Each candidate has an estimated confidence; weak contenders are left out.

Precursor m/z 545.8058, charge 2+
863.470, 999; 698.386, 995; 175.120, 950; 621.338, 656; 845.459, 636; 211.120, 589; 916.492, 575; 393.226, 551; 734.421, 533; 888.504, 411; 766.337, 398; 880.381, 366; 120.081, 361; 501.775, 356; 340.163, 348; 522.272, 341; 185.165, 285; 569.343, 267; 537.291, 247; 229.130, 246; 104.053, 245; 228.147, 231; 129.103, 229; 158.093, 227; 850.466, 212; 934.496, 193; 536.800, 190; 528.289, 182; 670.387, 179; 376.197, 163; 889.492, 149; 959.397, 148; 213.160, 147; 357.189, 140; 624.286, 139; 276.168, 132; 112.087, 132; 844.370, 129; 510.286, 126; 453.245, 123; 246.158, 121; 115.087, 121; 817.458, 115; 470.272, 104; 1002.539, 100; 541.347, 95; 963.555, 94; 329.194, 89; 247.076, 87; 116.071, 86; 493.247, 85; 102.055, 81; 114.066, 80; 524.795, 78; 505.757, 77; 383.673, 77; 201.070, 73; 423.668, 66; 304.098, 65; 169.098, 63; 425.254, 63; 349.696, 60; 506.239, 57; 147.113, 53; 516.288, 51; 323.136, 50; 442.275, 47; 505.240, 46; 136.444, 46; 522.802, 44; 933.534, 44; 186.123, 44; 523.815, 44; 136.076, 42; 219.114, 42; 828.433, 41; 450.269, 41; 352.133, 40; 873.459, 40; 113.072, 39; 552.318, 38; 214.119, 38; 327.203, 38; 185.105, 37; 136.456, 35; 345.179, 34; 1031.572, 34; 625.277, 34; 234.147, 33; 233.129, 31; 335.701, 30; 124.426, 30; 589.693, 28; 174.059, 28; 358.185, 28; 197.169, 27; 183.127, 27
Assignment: AREIVEFAR (99%)
PTMs: none
Molecular formula: C48H79N15O14
Calculated monoisotopic mass: 1089.5931 Da
Precursor mass error: +3.6 ppm
Backbone bonds with an ion: 8 of 8
Protein match: Rubrerythrin (GFC01_13280, A0A6N7IT31)
Neutral mass: 1089.597 Da
Order taken from the database: none
Fragment matches: Imm-E 102.055, Imm-R-NH3 112.087, Imm-F 120.081, y1-NH3 158.093, y1 175.120, int(IV-CO) 185.165, b2-NH3 211.120, int(IV) 213.160, int(FA) 219.114, b2 228.147, y2-NH3 229.130, y2 246.158, b5-H2O++ 276.168, a3 329.194, b3-NH3 340.163, b6++ 349.696, b3 357.189, y3-NH3 376.197, y3 393.226, b4-NH3 453.245, b4 470.272, y8-NH3++ 501.775, y4-NH3 505.240, y8++ 510.286, y4 522.272, precursor-H2O++ 536.800, precursor-NH3++ 537.291, a5 541.347, b5-NH3 552.318, b5 569.343, y5 621.338, a6 670.387, b6 698.386, y6 734.421, a7 817.458, b7-NH3 828.433, b7 845.459, y7 863.470, b8 916.492, y8-NH3 1002.539
Probably mixed in: MDGYMMQSK, 2+, precursor 545.72. Ions: y1 147.113, y2 234.147, b2 247.076, b3 304.098, y4 493.247, y5 624.286, y7 844.370, y8 959.397

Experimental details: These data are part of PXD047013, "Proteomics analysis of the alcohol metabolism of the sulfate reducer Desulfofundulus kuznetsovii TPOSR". This one is from Desulfofundulus sp. TPOSR. Recorded for this sample: strain: TPOSR (DSM 110707); genome: GCF_011393055.1; material: cells; treatment: lactate (20 mM) as electron donor; time: mid-exponential phase. The peptides result from digestion with trypsin. Recorded with HCD fragmentation (instrument: Orbitrap Exploris 480).